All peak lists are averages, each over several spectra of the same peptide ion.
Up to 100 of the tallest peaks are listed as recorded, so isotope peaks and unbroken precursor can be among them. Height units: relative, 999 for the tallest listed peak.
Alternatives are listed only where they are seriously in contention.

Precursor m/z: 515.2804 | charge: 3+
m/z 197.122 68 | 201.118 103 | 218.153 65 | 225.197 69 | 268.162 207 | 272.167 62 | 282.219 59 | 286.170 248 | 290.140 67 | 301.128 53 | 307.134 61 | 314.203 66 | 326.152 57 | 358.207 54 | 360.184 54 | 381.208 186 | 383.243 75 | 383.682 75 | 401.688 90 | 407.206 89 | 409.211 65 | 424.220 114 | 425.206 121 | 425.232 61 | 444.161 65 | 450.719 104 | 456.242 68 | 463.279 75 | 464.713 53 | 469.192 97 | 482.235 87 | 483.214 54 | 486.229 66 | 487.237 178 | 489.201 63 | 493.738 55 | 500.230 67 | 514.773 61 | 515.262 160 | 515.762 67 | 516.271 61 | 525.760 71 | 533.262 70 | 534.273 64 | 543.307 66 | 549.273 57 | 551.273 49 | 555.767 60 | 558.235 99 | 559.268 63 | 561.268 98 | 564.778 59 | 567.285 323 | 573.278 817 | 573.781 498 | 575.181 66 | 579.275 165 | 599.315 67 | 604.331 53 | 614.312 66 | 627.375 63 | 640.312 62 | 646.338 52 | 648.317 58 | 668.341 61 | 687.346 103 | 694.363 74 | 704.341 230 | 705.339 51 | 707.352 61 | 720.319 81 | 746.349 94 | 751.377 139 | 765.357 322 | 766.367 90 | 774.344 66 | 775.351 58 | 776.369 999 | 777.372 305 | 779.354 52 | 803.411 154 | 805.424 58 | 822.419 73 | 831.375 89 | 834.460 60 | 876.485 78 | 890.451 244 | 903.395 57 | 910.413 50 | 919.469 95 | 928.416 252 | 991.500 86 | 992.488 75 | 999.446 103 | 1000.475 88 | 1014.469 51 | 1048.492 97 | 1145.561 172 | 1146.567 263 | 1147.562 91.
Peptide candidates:
  ALTIPGTSVHWYAK | 99%
Elemental formula: C73H110N18O19
Calculated monoisotopic mass: 1542.8195 Da
Order taken from the database: A1-T3, A13-K14
Assigned peaks: y2-NH3 = 201.118 | y2 = 218.153 | b3-H2O = 268.162 | b3 = 286.170 | y3 = 381.208 | internal TSVH = 425.206 | y8-H2O++ = 487.237 | y4-H2O = 549.273 | internal HWYA = 558.235 | y10-NH3++ = 564.778 | y4 = 567.285 | y10++ = 573.278 | y10++ iso1 = 573.781 | internal PGTSVH = 579.275 | y5-NH3 = 687.346 | y5 = 704.341 | y5 iso1 = 705.339 | y6 = 803.411 | y7 = 890.451 | y8 = 991.500 | y8 iso1 = 992.488 | y9 = 1048.492 | y10 = 1145.561

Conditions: The sample was sourced from Zea mays. Precursor fragmentation: CID.